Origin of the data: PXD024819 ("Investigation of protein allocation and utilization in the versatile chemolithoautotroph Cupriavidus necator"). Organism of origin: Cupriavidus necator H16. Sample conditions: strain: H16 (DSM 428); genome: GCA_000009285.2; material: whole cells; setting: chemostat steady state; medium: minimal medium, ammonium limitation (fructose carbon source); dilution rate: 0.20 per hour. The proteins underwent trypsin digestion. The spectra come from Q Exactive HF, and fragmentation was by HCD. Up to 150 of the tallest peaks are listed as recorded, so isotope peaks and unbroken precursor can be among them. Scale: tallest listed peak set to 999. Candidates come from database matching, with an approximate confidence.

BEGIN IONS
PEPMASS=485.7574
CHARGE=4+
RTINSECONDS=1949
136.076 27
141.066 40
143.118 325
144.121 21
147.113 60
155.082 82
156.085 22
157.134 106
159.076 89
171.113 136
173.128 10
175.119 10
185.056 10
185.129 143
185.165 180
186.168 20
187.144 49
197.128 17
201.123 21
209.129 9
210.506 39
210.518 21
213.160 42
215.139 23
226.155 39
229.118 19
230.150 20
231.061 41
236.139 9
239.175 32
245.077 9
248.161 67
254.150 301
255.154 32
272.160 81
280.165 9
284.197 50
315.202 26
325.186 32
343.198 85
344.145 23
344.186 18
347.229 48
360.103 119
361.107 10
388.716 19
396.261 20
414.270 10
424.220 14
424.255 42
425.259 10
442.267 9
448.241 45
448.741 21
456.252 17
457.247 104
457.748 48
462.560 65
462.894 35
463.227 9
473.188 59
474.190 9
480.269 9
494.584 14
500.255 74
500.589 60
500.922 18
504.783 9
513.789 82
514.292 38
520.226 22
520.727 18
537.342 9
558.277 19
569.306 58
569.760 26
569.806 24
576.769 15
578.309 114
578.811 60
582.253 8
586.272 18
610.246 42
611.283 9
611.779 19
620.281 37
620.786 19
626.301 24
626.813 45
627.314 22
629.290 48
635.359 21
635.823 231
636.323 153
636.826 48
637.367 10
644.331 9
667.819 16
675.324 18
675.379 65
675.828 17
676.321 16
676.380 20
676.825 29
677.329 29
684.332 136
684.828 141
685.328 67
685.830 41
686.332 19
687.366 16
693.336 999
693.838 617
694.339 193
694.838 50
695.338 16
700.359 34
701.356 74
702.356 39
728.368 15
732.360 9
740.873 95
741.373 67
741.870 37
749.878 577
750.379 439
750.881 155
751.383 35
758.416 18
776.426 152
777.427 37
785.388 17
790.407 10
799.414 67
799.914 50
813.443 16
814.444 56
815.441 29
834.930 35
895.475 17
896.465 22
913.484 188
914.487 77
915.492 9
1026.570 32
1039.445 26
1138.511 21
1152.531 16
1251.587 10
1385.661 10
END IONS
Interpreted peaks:
147.113	y1
248.161	y2
347.229	y3
675.379	y6
776.426	y7
388.716	y7++
913.484	y8
457.247	y8++
1026.570	y9
513.789	y9++
578.309	y10++
635.823	y11++
424.220	y11+++
1385.661	y12
693.336	y12++
462.560	y12+++
749.878	y13++
500.255	y13+++
799.414	y14++
834.930	y15++
159.076	b2
272.160	b3
343.198	b4
442.267	b5
230.150	y2-H2O
758.416	y7-H2O
895.475	y8-H2O
896.465	y8-NH3
448.241	y8-H2O++
504.783	y9-H2O++
569.306	y10-H2O++
626.813	y11-H2O++
684.332	y12-H2O++
684.828	y12-NH3++
740.873	y13-H2O++
790.407	y14-H2O++
141.066	b2-H2O
254.150	b3-H2O
325.186	b4-H2O
424.255	b5-H2O
537.342	b6-H2O
315.202	a4
414.270	a5
143.118	internal AV-CO
157.134	internal LA-CO
171.113	internal AV
173.128	internal VT-CO
185.129	internal LA
185.165	internal VL-CO
187.144	internal TL-CO
197.128	internal TL-H2O
201.123	internal VT
213.160	internal VL
215.139	internal TL
229.118	internal LN[Deamidated]
231.061	internal N[Deamidated]D
245.077	internal DE
284.197	internal LAV
344.145	internal LN[Deamidated]D
360.103	internal N[Deamidated]DE
473.188	internal LN[Deamidated]DE
144.121	internal AV-CO M+1
186.168	internal VL-CO M+1
255.154	b3-H2O M+1
361.107	internal N[Deamidated]DE M+1
425.259	b5-H2O M+1
448.741	y8-H2O++ M+1
457.748	y8++ M+1
462.894	y12+++ M+1
463.227	y12+++ M+2
474.190	internal LN[Deamidated]DE M+1
500.589	y13+++ M+1
500.922	y13+++ M+2
514.292	y9++ M+1
569.806	y10-H2O++ M+1
578.811	y10++ M+1
627.314	y11-H2O++ M+1
636.323	y11++ M+1
636.826	y11++ M+2
676.380	y6 M+1
685.328	y12-NH3++ M+1
685.830	y12-NH3++ M+2
686.332	y12-NH3++ M+3
693.838	y12++ M+1
694.339	y12++ M+2
694.838	y12++ M+3
741.373	y13-H2O++ M+1
741.870	y13-H2O++ M+2
750.379	y13++ M+1
750.881	y13++ M+2
751.383	y13++ M+3
777.427	y7 M+1
799.914	y14++ M+1
914.487	y8 M+1
915.492	y8 M+2
Best hit: GTLAVLN[Deamidated]DEIHTGRDVTK
P(correct): 99%
PTMs: deamidation on N7
Formula: C82H138N24O30
Theoretical neutral mass: 1939.0011 Da
Backbone bonds with an ion: 14 of 17
From protein: Asparaginase (ansA, Q0KAG0)
Precursor neutral mass: 1939.000 Da
Order not fixed by the main ion series: G1-T2, G13-D15